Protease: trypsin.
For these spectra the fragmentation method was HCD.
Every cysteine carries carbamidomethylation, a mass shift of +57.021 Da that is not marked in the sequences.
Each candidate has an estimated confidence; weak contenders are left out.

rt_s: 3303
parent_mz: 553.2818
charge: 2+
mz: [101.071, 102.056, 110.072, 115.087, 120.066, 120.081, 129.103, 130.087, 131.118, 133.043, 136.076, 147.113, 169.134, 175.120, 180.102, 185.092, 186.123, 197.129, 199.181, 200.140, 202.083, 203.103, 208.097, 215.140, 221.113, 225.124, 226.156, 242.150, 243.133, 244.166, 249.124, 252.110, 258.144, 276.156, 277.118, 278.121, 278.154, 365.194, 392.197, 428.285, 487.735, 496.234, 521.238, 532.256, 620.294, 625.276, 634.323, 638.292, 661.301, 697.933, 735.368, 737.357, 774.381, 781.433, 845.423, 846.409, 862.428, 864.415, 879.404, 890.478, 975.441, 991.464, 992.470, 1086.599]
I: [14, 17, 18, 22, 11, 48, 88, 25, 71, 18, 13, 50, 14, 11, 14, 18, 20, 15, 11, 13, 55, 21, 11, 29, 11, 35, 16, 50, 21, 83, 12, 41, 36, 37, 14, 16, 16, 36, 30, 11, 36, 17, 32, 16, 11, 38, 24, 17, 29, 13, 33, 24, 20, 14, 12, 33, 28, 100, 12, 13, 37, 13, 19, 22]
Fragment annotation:
ion	m/z
y1 +K	147.11
y2 +M	278.15
y3 +N	392.20
y4 +E	521.24
y5 +L	634.32
y6 +T	735.37
y7 +E	864.42
y8 +Q	992.47
b2 +LQ	242.15
y1-18	129.10
y1-17	130.09
y7-18	846.41
y8-17	975.44
y8-18^2	487.74
b2-17	225.12
imm Q	101.07
imm E	102.06
Call: LQETLENMK
Conf.: confident
Elemental formula: C46H80N12O17S; Error: +0.5 ppm; Share of listed intensity explained: 37%; Bond coverage: 8 of 8; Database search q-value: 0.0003; Neutral mass: 1104.549 Da; Stretches of unproven order: none
Likely also present: NHIMEPCIECQPK (3+, m/z 552.58): y2 244.17, b2 252.11, b3 365.19, b4 496.23, y4 532.26, b5 625.28, y5 661.30, y6 774.38